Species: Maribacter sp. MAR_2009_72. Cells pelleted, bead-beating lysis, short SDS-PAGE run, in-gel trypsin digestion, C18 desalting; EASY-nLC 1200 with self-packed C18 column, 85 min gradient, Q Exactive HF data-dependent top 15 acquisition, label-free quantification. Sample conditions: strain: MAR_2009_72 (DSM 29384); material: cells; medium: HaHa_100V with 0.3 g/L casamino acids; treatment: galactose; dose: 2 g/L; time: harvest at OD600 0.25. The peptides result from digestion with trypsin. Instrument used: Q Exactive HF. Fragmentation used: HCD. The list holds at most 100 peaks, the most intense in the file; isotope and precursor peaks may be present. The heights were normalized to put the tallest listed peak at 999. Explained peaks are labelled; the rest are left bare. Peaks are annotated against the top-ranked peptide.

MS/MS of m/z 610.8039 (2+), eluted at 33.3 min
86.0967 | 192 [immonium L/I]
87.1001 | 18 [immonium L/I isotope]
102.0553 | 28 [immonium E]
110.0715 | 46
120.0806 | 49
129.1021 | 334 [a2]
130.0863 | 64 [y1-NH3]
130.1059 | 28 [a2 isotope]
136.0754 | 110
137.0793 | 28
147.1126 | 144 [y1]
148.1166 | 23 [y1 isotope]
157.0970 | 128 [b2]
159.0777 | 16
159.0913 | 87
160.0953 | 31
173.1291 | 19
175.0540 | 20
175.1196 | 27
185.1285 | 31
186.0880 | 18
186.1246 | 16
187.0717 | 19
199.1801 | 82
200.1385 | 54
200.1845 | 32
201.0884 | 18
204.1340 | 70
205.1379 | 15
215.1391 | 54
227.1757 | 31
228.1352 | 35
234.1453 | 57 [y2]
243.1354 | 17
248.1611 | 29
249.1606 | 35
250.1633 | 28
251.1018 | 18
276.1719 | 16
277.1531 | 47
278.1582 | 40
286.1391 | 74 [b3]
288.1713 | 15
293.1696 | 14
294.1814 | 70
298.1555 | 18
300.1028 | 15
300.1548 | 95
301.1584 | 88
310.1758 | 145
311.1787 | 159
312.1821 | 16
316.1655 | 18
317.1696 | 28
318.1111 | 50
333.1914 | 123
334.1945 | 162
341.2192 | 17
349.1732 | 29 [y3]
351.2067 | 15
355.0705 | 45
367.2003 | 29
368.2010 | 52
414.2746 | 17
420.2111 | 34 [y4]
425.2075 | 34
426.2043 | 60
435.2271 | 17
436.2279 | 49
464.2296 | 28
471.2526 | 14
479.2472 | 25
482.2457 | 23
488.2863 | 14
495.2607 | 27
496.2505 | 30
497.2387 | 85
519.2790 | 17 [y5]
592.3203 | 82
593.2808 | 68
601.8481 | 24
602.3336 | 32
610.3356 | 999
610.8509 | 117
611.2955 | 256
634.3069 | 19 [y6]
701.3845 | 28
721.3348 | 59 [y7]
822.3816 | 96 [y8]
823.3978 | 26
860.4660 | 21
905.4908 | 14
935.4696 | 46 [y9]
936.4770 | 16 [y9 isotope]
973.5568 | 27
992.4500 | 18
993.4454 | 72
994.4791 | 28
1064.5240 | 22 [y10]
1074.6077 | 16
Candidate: GVEITSDVADSK
Confidence in the match: 0.99
Formula: C50H85N13O22
Precursor error: +0.0 ppm
Backbone bonds with an ion: 10 of 11
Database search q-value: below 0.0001